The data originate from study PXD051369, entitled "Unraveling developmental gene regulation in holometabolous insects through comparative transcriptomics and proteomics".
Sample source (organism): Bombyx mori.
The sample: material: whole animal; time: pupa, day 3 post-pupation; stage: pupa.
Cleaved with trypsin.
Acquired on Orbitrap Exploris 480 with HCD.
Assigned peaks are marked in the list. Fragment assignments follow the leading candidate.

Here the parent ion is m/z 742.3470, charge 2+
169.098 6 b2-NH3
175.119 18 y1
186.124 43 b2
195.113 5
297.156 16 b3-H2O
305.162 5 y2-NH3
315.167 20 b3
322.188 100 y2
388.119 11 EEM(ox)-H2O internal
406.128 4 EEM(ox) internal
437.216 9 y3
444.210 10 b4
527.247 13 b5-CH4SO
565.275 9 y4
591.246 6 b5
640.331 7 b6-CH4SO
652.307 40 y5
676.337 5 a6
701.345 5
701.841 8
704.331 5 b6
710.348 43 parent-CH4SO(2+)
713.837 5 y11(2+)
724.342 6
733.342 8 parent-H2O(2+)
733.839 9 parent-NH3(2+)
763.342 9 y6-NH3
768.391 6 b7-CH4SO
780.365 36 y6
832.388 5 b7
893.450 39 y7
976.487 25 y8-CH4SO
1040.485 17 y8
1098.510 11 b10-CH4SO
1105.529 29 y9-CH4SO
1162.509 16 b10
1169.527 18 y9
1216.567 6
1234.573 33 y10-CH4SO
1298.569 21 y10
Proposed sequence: GKEEM(ox)LQSQDFR (confident)
Mods: oxidation on M5 | Formula: C61H98N18O23S | Monoisotopic mass: 1482.6773 Da | Mass error: +1.5 ppm | Backbone bonds with an ion: 11 of 11 | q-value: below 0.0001 | Residues whose order the peaks leave open: none